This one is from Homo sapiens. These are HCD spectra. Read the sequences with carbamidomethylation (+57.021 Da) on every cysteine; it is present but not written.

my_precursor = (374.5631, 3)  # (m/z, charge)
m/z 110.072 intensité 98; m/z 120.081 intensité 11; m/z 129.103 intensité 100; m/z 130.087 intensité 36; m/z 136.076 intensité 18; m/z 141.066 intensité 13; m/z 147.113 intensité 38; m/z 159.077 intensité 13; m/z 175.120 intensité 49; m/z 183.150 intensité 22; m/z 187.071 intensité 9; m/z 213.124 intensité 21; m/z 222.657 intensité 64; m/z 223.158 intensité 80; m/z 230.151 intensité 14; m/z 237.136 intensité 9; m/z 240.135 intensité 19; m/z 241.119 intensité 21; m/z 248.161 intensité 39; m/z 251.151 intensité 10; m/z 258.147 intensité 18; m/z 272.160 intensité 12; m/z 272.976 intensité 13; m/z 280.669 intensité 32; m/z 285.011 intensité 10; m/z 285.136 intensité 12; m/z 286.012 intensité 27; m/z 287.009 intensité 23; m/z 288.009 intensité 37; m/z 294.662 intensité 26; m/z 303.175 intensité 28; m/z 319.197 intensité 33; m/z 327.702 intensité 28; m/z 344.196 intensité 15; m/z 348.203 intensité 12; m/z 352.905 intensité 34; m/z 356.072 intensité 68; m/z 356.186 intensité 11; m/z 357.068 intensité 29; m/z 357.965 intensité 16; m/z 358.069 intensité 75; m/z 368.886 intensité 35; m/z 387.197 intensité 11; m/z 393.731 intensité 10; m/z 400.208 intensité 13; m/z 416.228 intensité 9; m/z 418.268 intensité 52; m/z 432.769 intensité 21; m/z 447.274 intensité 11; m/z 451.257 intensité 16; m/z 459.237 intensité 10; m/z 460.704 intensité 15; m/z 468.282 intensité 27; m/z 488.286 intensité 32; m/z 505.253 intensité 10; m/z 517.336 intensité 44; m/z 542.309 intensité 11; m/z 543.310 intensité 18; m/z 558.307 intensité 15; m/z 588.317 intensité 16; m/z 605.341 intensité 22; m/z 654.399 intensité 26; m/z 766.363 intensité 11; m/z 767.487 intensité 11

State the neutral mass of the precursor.
That works out to 1120.667 Da: (m/z − 1.00728) × 3.

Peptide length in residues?
Peptide length = 10 residues.

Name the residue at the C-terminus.
It is lysine (K).

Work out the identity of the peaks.
147.113: y1
248.161: y2
319.197: y3
418.268: y4
517.336: y5
654.399: y6
327.702: y6²⁺
767.487: y7
432.769: y8²⁺
258.147: b2
468.282: b4
605.341: b5
303.175: b5²⁺
488.286: b9²⁺
129.103: y1-H2O
130.087: y1-NH3
240.135: b2-H2O
241.119: b2-NH3
451.257: b4-NH3
588.317: b5-NH3
294.662: b5-NH3²⁺
344.196: b6-NH3²⁺
393.731: b7-NH3²⁺
230.151: a2
368.886: precursor-NH3³⁺
223.158: int(LH-CO)
237.136: int(HV)
251.151: int(LH)
272.160: int(VAT)
348.203: int(PLH)
447.274: int(PLHV)
110.072: imm H

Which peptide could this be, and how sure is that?
1) KEPLHVVATK, probability 99%

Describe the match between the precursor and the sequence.
We calculate m/z 374.5608, so the error is +6.3 ppm.

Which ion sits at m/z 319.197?
The annotation at m/z 319.197 is y3, which stands for the last 3 residues (ATK), charge 1+.

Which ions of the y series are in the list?
y1, y2, y3, y4, y5, y6, y7 and y8.

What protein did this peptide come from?
Protein THEMIS (THEMIS, Q8N1K5), residues 362 to 371.